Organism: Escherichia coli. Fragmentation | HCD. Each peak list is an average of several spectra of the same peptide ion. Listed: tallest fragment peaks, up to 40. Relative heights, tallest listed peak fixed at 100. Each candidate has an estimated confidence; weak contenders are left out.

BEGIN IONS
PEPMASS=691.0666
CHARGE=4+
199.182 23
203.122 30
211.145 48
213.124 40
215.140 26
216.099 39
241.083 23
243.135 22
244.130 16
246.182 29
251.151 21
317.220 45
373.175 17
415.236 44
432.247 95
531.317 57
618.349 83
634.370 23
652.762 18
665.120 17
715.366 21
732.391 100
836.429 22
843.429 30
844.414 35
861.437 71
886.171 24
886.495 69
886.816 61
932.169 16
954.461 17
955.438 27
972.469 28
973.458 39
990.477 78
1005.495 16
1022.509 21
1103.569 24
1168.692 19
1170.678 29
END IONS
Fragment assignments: 246.182 -> y(2)+ +VK; 317.220 -> y(3)+ +A; 432.247 -> y(4)+ +D; 531.317 -> y(5)+ +V; 618.349 -> y(6)+ +S; 732.391 -> y(7)+ +N; 861.437 -> y(8)+ +E; 990.477 -> y(9)+ +E; 1103.569 -> y(10)+ +L; 216.099 -> b(2)+ +NT; 836.429 -> b(7)+; 1022.509 -> b(8)+ +W; 715.366 -> y(7)-NH3+; 843.429 -> y(8)-H2O+; 844.414 -> y(8)-NH3+; 972.469 -> y(9)-H2O+; 973.458 -> y(9)-NH3+; 215.140 -> TL internal; 243.135 -> LE internal; 251.151 -> LH internal; 373.175 -> SVDA internal
Leading candidate: NTLLHEQWC[+305.0682]DLLEENSVDAVK (0.99)
Monoisotopic mass: 2760.2371 Da
Matched intensity: 62%
Bond coverage: 12 of 20
Protein match: DNA-directed RNA polymerase subunit beta' (rpoC, P0A8T7)
Position in protein: 861-881
Order taken from the database: N1-T2, L3-Q7, C9-L11, V20-K21